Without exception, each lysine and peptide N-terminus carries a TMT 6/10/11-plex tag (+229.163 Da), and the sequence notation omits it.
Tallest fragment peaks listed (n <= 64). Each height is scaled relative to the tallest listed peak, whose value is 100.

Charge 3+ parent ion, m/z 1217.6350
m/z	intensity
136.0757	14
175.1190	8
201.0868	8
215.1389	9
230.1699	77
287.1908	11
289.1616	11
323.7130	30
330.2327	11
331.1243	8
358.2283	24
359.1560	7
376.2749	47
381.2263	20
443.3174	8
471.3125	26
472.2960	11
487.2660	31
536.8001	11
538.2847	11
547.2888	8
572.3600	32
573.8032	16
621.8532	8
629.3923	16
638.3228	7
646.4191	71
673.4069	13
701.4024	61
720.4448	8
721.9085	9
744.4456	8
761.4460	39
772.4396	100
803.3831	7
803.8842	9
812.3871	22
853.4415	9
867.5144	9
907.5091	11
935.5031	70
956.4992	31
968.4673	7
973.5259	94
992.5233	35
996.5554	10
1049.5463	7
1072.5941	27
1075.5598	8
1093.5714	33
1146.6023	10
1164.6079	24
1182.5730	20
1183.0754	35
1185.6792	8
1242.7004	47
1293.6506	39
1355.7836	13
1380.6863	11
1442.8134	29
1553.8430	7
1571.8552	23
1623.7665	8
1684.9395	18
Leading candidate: GALTEAYGTAESNEETLLESLGLVPDDNRK, probability 99%
Molecular formula: C151[13C]8H258N38[15N]2O57; Precursor error: +2.8 ppm; Explained intensity: 85%; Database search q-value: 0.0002; Source protein: Titin (sls, Q9I7U4); Location: 8111-8140; Neutral mass: 3649.883 Da
Interpreted peaks: 136.0757 [Imm-Y], 201.0868 [internal EA], 215.1389 [internal LT], 230.1699 [cleaved tag], 287.1908 [b1], 323.7130 [y3(2+)], 330.2327 [a2], 331.1243 [internal ESN], 358.2283 [b2], 359.1560 [internal GTAE], 376.2749 [y1], 381.2263 [y4(2+)], 443.3174 [a3], 471.3125 [b3], 487.2660 [y6(2+)], 536.8001 [y7(2+)], 572.3600 [b4], 621.8532 [y9(2+)], 629.3923 [y3-17], 646.4191 [y3], 673.4069 [a5], 701.4024 [b5], 721.9085 [y11(2+)], 744.4456 [a6], 761.4460 [y4], 772.4396 [b6], 907.5091 [a7], 935.5031 [b7], 956.4992 [y6-17], 973.5259 [y6], 992.5233 [b8], 1072.5941 [y7], 1075.5598 [b9-18], 1093.5714 [b9], 1146.6023 [b10-18], 1164.6079 [b10], 1185.6792 [y8], 1242.7004 [y9], 1293.6506 [b11], 1355.7836 [y10], 1380.6863 [b12], 1442.8134 [y11], 1553.8430 [y12-18], 1571.8552 [y12], 1623.7665 [b14], 1684.9395 [y13]

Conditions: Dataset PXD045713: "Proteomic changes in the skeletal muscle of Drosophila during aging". The sample was obtained from Drosophila melanogaster. Conditions of this sample: run type: fraction series; strain: w1118; material: thorax (skeletal muscle), male; mixed conditions: age 1 week and 8 weeks; fraction: 14. Protease: trypsin. Setup: Orbitrap Fusion, HCD.